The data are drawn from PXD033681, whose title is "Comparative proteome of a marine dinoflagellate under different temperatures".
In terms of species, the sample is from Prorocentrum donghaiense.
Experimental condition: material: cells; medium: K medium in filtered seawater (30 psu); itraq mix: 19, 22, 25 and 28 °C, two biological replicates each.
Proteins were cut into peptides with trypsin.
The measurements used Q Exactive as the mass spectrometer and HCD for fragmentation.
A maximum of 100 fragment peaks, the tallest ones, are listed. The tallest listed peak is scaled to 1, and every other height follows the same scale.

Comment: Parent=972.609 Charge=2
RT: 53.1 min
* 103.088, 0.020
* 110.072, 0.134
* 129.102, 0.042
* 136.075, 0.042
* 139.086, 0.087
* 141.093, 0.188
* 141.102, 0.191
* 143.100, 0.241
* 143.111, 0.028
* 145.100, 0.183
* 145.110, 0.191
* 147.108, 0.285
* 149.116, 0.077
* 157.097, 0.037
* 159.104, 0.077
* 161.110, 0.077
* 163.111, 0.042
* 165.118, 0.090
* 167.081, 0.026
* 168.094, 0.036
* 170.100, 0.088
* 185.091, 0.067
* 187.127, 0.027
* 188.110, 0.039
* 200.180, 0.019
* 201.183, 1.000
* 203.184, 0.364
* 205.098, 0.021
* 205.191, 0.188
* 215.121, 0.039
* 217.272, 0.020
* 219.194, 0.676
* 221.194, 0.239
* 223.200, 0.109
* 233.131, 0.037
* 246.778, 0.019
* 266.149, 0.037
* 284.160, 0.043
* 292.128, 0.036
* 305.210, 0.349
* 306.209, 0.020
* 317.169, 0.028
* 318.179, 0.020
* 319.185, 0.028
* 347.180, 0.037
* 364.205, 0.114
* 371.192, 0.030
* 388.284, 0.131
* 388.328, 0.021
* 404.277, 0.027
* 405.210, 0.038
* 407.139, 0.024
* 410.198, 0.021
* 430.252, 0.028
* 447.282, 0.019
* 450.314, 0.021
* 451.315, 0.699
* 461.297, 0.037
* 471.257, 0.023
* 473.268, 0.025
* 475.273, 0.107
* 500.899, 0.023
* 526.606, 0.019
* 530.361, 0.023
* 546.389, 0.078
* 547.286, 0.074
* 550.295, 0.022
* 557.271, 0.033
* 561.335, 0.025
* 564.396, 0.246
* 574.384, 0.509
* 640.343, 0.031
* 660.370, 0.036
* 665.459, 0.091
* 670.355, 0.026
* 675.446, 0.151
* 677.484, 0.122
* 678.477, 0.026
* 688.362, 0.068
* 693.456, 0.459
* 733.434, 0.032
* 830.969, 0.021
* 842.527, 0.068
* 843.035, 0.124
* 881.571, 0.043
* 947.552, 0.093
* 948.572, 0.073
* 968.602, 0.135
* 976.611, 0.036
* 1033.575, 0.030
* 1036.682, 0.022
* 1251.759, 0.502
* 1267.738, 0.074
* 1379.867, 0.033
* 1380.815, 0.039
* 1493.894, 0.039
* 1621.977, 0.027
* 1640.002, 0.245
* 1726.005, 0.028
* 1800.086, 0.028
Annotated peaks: 451.315 is y1, 564.396 is y2, 677.484 is y3, 881.571 is y5, 968.602 is y6, 1251.759 is y9, 842.527 is y10++, 693.456 is b3, 976.611 is b6, 1267.738 is b9, 1380.815 is b10, 1493.894 is b11, 546.389 is y2-H2O, 675.446 is b3-H2O, 665.459 is a3, 266.149 is internal PSV-H2O, 284.160 is internal PSV, 292.128 is internal SGF, 318.179 is internal GFL, 371.192 is internal PSVS, 405.210 is internal SGFL, 305.210 is whole tag, 843.035 is y10++ 13C
Candidate sequences:
1) FLK[iTRAQ8plex]PSVSGFLLK[iTRAQ8plex]: secure
Molecular formula: C80[13C]14H154N20[15N]2O21
Intensity explained: 32%
Precursor neutral mass: 1943.203 Da